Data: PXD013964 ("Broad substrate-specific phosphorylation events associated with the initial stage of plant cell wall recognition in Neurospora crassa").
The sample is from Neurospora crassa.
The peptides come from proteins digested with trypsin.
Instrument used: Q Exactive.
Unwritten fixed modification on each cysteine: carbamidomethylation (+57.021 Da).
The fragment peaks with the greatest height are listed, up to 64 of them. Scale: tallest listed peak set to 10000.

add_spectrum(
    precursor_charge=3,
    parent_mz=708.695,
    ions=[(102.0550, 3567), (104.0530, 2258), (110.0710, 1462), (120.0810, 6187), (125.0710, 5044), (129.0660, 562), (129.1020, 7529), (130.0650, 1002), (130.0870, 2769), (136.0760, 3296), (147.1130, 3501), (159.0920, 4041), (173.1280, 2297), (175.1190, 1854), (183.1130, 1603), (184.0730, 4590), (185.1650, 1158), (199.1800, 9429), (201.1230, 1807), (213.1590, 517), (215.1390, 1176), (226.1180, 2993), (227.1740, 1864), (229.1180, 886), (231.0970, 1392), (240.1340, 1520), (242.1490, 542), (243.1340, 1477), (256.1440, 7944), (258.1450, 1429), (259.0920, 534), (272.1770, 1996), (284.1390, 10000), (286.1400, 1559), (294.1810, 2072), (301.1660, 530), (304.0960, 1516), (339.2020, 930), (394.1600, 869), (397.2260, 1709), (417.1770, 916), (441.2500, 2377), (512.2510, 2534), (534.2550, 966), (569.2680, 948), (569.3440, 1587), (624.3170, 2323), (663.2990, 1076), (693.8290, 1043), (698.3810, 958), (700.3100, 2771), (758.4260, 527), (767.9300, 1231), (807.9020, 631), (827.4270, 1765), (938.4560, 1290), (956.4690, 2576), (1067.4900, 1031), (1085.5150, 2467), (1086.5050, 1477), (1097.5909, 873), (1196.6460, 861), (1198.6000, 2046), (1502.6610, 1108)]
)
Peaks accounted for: -
Possible sequences: unassigned
Neutral mass: 2123.063 Da